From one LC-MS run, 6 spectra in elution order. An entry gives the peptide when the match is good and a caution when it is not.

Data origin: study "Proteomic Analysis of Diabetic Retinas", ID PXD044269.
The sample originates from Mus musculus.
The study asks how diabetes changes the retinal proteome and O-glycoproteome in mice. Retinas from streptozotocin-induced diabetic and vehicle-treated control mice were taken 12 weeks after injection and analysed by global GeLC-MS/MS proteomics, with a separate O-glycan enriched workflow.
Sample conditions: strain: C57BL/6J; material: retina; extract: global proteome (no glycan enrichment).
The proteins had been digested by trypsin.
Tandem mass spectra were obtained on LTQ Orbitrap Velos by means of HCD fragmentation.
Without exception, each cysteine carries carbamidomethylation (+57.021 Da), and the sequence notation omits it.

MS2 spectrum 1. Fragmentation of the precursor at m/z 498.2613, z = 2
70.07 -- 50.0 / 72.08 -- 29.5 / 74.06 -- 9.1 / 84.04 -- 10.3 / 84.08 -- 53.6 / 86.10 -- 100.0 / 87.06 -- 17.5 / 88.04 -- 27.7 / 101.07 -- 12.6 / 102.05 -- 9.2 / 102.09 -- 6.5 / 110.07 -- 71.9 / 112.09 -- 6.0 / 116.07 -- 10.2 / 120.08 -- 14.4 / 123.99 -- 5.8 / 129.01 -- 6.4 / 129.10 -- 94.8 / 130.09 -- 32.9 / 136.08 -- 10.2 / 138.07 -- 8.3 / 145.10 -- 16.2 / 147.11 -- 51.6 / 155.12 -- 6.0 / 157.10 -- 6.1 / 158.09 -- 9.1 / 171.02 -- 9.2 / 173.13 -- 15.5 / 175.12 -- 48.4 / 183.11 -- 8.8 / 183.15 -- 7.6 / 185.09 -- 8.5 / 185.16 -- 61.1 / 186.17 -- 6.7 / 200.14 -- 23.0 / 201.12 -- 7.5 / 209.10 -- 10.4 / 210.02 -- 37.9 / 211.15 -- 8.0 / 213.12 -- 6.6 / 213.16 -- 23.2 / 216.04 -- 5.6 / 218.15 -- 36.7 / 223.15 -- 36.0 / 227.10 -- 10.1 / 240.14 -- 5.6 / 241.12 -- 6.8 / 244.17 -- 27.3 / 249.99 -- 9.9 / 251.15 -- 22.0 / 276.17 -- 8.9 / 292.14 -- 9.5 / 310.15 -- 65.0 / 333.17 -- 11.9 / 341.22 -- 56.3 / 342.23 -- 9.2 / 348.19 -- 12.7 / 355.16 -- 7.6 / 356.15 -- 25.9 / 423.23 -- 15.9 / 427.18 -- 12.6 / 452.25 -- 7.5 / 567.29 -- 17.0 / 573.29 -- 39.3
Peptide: TAHIPE(+14.02)DAK, probability 0.85
Mods: methylation on E6
Protein: Retinol-binding protein 3 (Rbp3, P49194)
Fragment ions: 86.10 -> imm. L/I; 129.10 -> y1-H2O; 110.07 -> imm. H; 310.15 -> b3; 84.08 -> imm. K-NH3; 147.11 -> y1; 70.07 -> imm. P; 573.29 -> y5; 218.15 -> y2; 130.09 -> y1-NH3; 88.04 -> imm. D; 356.15 -> internal PE(+14.02)D; 200.14 -> y2-H2O; 145.10 -> a2; 423.23 -> b4; 427.18 -> internal PE(+14.02)DA; 333.17 -> y3; 74.06 -> a1; 201.12 -> y2-NH3

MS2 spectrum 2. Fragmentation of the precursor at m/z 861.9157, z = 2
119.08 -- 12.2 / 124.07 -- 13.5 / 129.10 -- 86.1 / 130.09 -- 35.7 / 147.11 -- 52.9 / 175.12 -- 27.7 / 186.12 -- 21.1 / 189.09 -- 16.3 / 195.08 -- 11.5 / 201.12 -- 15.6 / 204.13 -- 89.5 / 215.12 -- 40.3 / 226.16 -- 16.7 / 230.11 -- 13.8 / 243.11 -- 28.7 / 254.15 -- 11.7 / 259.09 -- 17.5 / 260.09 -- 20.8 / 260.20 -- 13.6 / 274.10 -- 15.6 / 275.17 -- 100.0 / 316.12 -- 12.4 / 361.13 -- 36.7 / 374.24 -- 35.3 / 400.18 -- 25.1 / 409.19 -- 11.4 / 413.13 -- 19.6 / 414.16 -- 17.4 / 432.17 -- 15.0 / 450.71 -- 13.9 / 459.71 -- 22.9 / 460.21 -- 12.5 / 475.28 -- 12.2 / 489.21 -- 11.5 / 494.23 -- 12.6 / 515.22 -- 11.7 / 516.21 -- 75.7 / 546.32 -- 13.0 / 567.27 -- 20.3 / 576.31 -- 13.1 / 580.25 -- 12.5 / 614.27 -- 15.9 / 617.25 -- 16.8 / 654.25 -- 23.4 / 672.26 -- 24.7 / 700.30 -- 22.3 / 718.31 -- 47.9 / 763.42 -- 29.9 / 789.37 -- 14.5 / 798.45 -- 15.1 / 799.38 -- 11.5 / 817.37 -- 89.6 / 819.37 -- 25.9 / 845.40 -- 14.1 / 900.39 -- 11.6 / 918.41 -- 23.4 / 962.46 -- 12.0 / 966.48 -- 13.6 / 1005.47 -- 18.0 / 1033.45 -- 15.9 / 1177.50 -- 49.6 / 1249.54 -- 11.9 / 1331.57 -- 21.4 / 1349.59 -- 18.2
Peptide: M(+15.99)LTGD(-18.01)TTVTSGDATVAGK, probability 0.40; else M(+15.99)LT(-18.01)GDTTVTSGDATVAGK, probability 0.30; else M(+15.99)LTGDT(-18.01)TVTSGDATVAGK, probability 0.05; else M(+15.99)LTGDTT(-18.01)VTSGDATVAGK, probability 0.05
The doubt is over which residue is modified.
Fragment ions, taking the likeliest candidate: 275.17 -> y3; 817.37 -> b8; 204.13 -> y2; 129.10 -> y1-H2O; 516.21 -> b5; 147.11 -> y1; 1177.50 -> b12; 718.31 -> b7; 361.13 -> internal TSGD; 130.09 -> y1-NH3; 374.24 -> y4; 243.11 -> b2-H2O; 700.30 -> b7-H2O; 1331.57 -> b14-H2O; 186.12 -> y2-H2O; 260.09 -> internal SGD; 1349.59 -> b14; 617.25 -> b6; 189.09 -> internal TS; 201.12 -> internal TV; 546.32 -> y6

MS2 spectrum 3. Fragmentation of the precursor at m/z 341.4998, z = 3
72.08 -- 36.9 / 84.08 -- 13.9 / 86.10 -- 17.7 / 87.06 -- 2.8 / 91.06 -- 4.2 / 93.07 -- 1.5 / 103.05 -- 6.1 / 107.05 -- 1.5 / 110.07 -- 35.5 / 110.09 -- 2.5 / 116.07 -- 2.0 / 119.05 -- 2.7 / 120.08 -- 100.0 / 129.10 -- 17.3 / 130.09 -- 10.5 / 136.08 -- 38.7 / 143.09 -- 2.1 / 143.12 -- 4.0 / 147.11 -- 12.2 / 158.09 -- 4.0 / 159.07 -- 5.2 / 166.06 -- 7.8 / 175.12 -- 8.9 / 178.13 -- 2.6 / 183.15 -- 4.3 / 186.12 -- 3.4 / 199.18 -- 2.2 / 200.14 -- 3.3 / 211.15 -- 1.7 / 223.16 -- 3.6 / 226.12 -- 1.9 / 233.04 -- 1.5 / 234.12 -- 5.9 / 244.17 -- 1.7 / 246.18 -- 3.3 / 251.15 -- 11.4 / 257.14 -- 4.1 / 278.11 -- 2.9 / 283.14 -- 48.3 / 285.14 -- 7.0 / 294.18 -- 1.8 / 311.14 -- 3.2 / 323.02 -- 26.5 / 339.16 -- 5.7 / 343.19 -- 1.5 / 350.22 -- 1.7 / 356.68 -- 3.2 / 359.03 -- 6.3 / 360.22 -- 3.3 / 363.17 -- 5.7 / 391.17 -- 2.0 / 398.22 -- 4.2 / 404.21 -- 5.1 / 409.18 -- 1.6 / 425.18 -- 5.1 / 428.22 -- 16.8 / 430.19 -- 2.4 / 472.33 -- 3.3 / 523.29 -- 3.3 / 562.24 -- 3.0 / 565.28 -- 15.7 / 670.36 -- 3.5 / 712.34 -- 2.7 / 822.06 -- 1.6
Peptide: FYFHD(-18.01)GVR, probability 0.85
Mods: dehydration on D5
Protein: Importin-5 (Ipo5, Q8BKC5)
Fragment ions: 120.08 -> imm. F; 283.14 -> y5^2+; 136.08 -> imm. Y; 72.08 -> imm. V; 110.07 -> imm. H; 428.22 -> y4; 565.28 -> y5; 175.12 -> y1; 158.09 -> y1-NH3; 311.14 -> b2; 356.68 -> y6^2+; 712.34 -> y6

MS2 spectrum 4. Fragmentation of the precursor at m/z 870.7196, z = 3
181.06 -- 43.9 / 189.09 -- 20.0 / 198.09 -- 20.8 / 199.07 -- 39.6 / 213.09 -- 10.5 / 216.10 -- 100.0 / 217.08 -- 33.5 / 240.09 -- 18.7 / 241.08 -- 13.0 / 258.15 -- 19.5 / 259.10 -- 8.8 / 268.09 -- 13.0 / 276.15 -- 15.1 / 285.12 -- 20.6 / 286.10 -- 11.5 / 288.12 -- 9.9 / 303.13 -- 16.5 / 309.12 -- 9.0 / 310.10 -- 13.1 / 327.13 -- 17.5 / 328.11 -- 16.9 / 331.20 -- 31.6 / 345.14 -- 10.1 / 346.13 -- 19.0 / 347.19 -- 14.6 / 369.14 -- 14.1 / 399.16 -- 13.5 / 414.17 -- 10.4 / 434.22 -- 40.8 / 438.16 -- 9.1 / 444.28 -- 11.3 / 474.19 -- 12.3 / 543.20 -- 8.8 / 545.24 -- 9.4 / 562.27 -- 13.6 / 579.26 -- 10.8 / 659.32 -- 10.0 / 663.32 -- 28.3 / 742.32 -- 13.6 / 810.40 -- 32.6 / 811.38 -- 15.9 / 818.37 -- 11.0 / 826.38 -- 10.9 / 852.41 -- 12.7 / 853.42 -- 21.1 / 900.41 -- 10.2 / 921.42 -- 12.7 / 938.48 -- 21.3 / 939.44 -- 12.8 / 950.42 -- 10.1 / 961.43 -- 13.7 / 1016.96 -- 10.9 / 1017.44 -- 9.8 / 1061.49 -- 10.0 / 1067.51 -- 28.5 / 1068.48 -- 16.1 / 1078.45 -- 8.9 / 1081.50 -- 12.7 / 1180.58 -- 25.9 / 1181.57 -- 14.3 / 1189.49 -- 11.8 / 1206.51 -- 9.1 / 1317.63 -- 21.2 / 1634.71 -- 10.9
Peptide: SQSEEQSEASSE(+14.02)HLEQFTQSAEK, probability 0.60; else SQSEEQSE(+14.02)ASSEHLEQFTQSAEK, probability 0.25
The doubt is over which residue is modified.
Protein: Soluble lamin-associated protein of 75 kDa (Fam169a, Q5XG69)
Fragment ions, taking the likeliest candidate: 216.10 -> b2; 434.22 -> y4; 199.07 -> b2-NH3; 810.40 -> y7; 1067.51 -> y9; 663.32 -> y6; 1180.58 -> y10; 938.48 -> y8; 1317.63 -> y11; 853.42 -> y15^2+; 198.09 -> b2-H2O; 285.12 -> b3-H2O; 258.15 -> y2-H2O; 346.13 -> internal SEE; 327.13 -> internal QSE-H2O; 328.11 -> internal SEE-H2O; 303.13 -> b3; 276.15 -> y2; 347.19 -> y3; 961.43 -> y17^2+; 562.27 -> y5; 921.42 -> y8-NH3; 1081.50 -> y19-NH3^2+; 286.10 -> b3-NH3; 1016.96 -> y18-NH3^2+; 414.17 -> b4-H2O; 345.14 -> internal QSE; 659.32 -> y11^2+; 543.20 -> b5-H2O

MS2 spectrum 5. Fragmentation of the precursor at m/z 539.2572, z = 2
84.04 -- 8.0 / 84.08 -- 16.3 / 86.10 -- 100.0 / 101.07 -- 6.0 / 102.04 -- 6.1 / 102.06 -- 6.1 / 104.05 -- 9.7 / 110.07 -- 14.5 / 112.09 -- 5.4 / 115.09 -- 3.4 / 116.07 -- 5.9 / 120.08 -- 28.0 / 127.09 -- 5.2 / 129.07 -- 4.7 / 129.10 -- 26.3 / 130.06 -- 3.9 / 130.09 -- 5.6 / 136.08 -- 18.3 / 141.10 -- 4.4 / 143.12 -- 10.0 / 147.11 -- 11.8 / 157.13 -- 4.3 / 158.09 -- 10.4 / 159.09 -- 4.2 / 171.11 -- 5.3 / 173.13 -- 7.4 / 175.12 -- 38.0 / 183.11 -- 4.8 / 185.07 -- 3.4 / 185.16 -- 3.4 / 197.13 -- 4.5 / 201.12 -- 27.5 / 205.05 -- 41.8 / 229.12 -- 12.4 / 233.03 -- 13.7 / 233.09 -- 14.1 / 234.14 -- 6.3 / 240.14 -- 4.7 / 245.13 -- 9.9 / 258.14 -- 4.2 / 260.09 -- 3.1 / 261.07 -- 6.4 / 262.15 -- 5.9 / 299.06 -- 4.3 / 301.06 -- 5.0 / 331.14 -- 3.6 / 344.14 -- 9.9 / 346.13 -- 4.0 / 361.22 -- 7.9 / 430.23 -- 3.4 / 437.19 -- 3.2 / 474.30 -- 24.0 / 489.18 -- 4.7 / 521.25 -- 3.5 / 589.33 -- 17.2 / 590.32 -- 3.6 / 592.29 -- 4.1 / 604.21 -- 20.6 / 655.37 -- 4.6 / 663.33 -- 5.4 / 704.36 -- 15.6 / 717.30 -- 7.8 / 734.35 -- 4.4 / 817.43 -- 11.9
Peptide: unassigned

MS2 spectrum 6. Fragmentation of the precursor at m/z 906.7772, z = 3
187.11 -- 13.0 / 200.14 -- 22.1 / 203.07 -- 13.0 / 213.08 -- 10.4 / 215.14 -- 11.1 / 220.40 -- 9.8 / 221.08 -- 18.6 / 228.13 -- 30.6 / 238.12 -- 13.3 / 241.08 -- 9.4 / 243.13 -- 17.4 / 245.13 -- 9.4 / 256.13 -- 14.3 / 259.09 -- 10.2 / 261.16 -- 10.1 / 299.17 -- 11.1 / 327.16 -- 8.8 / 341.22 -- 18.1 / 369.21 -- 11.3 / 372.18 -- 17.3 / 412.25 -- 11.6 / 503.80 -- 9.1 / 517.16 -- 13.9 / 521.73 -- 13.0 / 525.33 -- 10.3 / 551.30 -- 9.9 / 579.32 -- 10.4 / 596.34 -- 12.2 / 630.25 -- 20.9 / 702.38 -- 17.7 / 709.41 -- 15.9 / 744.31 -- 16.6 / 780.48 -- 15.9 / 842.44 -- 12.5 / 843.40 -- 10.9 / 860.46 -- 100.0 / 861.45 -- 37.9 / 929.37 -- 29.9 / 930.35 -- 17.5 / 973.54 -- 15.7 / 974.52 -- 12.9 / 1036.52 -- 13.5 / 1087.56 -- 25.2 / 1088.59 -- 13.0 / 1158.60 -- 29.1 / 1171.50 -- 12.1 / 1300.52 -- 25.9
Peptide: M(+15.99)GSE(-18.01)NLNGQLEEFLANIGTSVQNVR, probability 0.20; else M(+15.99)GS(-18.01)ENLNGQLEEFLANIGTSVQNVR, probability 0.15
The doubt is over which residue is modified.
Fragment ions, taking the likeliest candidate: 860.46 -> y8; 929.37 -> b9; 1158.60 -> y21^2+; 1300.52 -> b12; 1087.56 -> y10; 630.25 -> b6; 702.38 -> y6; 744.31 -> b7; 973.54 -> y9; 517.16 -> b5; 1036.52 -> y19-NH3^2+; 842.44 -> y8-H2O; 1171.50 -> b11; 412.25 -> internal LANI; 299.17 -> internal GQL